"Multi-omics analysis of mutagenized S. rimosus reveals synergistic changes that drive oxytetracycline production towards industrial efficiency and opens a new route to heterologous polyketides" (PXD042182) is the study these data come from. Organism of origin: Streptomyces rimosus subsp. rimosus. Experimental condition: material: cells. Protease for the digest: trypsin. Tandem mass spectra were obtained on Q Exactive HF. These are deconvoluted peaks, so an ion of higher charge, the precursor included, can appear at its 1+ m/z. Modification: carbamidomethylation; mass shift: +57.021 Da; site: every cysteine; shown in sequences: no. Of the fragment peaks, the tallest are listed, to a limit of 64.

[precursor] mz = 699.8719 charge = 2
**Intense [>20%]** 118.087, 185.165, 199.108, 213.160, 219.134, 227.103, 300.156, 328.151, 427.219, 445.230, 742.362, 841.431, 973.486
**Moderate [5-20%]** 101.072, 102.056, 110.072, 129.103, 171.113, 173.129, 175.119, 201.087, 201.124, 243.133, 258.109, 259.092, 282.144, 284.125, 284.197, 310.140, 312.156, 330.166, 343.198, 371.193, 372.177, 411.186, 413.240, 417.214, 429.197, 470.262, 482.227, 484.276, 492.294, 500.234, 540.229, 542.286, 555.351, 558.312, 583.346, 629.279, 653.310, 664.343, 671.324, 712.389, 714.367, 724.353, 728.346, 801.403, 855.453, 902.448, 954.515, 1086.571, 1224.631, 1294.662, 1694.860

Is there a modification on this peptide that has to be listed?
No modification to report.

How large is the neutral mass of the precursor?
From (m/z − 1.00728) × 2 we get 1397.729 Da.

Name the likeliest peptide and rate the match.
- LVAEGLEELPETV	0.99

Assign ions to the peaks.
102.06 -> Imm-E | 118.09 -> y(1) | 171.11 -> int VA | 185.17 -> a(2) | 199.11 -> int PE-CO | 201.09 -> int AE | 201.12 -> y(2)-H2O | 213.16 -> b(2) | 219.13 -> y(2) | 227.10 -> int PE | 243.13 -> int LE | 258.11 -> int AEG | 259.09 -> int EE | 282.14 -> int VAE-H2O | 284.20 -> b(3) | 300.16 -> int VAE | 310.14 -> int PET-H2O | 328.15 -> int PET | 330.17 -> y(3)-H2O | 371.19 -> int AEGL | 372.18 -> int LEE | 413.24 -> b(4) | 427.22 -> y(4)-H2O | 429.20 -> int EGLE | 445.23 -> y(4) | 470.26 -> b(5) | 555.35 -> a(6) | 558.31 -> y(5) | 583.35 -> b(6) | 712.39 -> b(7) | 841.43 -> b(8) | 954.52 -> b(9)

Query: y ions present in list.
y1, y2, y4 and y5.

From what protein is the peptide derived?
Phosphocarrier protein HPr (ptsH, A0ABY3YXR4), residues 81 to 93.